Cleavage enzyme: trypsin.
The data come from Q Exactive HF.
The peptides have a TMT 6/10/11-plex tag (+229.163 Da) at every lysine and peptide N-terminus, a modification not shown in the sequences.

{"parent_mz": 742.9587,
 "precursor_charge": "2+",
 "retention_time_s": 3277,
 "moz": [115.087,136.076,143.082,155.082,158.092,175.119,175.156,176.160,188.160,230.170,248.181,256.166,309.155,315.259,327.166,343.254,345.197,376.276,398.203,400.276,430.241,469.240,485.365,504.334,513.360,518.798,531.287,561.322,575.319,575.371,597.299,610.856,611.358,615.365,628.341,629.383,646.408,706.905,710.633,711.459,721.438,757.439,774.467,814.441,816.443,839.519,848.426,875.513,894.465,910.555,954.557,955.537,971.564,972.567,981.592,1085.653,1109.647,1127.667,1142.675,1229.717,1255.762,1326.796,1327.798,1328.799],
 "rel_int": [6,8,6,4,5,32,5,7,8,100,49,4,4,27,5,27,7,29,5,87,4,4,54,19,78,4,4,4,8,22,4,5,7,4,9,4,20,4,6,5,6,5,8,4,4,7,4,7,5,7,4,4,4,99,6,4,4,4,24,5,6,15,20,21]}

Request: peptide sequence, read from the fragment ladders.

For the precursor at m/z 742.9587 in charge state 2+, the neutral mass is 1483.903 Da.

The y ladder begins at 19.018 (water plus a proton) and is read from the C-terminus:
y1 376.276: +357.258 = K(+229.16)
y2 504.334: +128.058 = Q
y3 575.371: +71.037 = A
y4 646.408: +71.037 = A
y5 774.467: +128.059 = Q
y6 875.513: +101.046 = T
y7 972.567: +97.054 = P
y8 1085.653: +113.086 = L/I
y9 1142.675: +57.022 = G
Delta (MH+ - last y): 342.24 = L/I with the terminal +229.16

Start at 1.007 (a proton) and follow the b series from the N-terminus:
b1 343.254: +342.247 = L/I with the terminal +229.16
b2 400.276: +57.022 = G
b3 513.360: +113.084 = L/I
b5 711.459: +198.099 = a gap consistent with P + T
b6 839.519: +128.060 = Q
b7 910.555: +71.036 = A
b8 981.592: +71.037 = A
b9 1109.647: +128.055 = Q
From the last b ion to the whole peptide (MH+, less water): 357.25 = K(+229.16)

The peptide IGIPTQAAQK is the match, with a theoretical mass of 1483.913 Da. The steps do not tell L from I, so the letters chosen there are not shown by the ladders.

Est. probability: 0.99
Matched peaks: 376.276: y1; 504.334: y2; 575.371: y3; 646.408: y4; 774.467: y5; 875.513: y6; 972.567: y7; 1085.653: y8; 1142.675: y9; 343.254: b1; 400.276: b2; 513.360: b3; 711.459: b5; 839.519: b6; 910.555: b7; 981.592: b8; 1109.647: b9; 629.383: y4-NH3; 757.439: y5-NH3; 954.557: y7-H2O; 955.537: y7-NH3; 315.259: a1; 485.365: a3; 115.087: internal-AA-CO; 143.082: internal-AA; 309.155: internal-PTQ-H2O; 327.166: internal-PTQ; 398.203: internal-PTQA; 469.240: internal-PTQAA; 597.299: internal-PTQAAQ; 230.170: intact tag